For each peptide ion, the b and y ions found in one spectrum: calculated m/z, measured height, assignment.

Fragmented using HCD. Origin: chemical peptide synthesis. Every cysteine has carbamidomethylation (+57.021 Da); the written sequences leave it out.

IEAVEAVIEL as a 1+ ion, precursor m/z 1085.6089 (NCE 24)
    243.134, Intensität 2 <b2>
    261.145, Intensität 1 <y2>
    314.171, Intensität 3 <b3>
    374.229, Intensität 2 <y3>
    413.239, Intensität 11 <b4>
    473.297, Intensität 1 <y4>
    542.282, Intensität 11 <b5>
    544.334, Intensität 3 <y5>
    613.319, Intensität 47 <b6>
    673.377, Intensität 4 <y6>
    712.388, Intensität 100 <b7>
    772.445, Intensität 1 <y7>
    825.472, Intensität 55 <b8>
    843.482, Intensität 1 <y8>
    954.514, Intensität 33 <b9>
    972.525, Intensität 1 <y9>

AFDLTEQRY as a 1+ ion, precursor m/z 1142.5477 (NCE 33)
    182.081, Intensität 2 <y1>
    219.113, Intensität 4 <b2>
    334.140, Intensität 30 <b3>
    338.182, Intensität 6 <y2>
    447.224, Intensität 6 <b4>
    466.241, Intensität 43 <y3>
    548.271, Intensität 7 <b5>
    595.283, Intensität 4 <y4>
    677.314, Intensität 5 <b6>
    696.331, Intensität 5 <y5>
    805.373, Intensität 3 <b7>
    809.415, Intensität 100 <y6>
    924.442, Intensität 8 <y7>
    961.474, Intensität 13 <b8>
    1071.510, Intensität 1 <y8>

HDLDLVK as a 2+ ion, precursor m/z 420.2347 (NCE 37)
    147.113, Intensität 34 <y1>
    246.181, Intensität 9 <y2>
    253.093, Intensität 54 <b2>
    359.265, Intensität 3 <y3>
    366.177, Intensität 14 <b3>
    474.292, Intensität 1 <y4>
    481.204, Intensität 100 <b4>
    587.376, Intensität 1 <y5>
    594.288, Intensität 18 <b5>
    693.357, Intensität 1 <b6>
    702.403, Intensität 3 <y6>

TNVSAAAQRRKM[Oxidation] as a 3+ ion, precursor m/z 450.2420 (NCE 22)
    166.053, Intensität 3 <y1>
    216.098, Intensität 34 <b2>
    315.166, Intensität 8 <b3>
    438.745, Intensität 6 <y7++>
    450.249, Intensität 100 <y3>
    474.264, Intensität 26 <y8++>
    517.780, Intensität 75 <y9++>
    567.314, Intensität 89 <y10++>
    624.336, Intensität 15 <y11++>

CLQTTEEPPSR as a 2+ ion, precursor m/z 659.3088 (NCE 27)
    175.119, Intensität 1 <y1>
    274.122, Intensität 49 <b2>
    359.204, Intensität 6 <y3>
    402.181, Intensität 40 <b3>
    456.257, Intensität 100 <y4>
    503.228, Intensität 12 <b4>
    522.751, Intensität 12 <y9++>
    579.293, Intensität 2 <y10++>
    585.299, Intensität 22 <y5>
    604.276, Intensität 4 <b5>
    714.342, Intensität 32 <y6>
    733.319, Intensität 2 <b6>
    815.389, Intensität 48 <y7>
    862.361, Intensität 11 <b7>
    916.437, Intensität 100 <y8>
    1044.496, Intensität 87 <y9>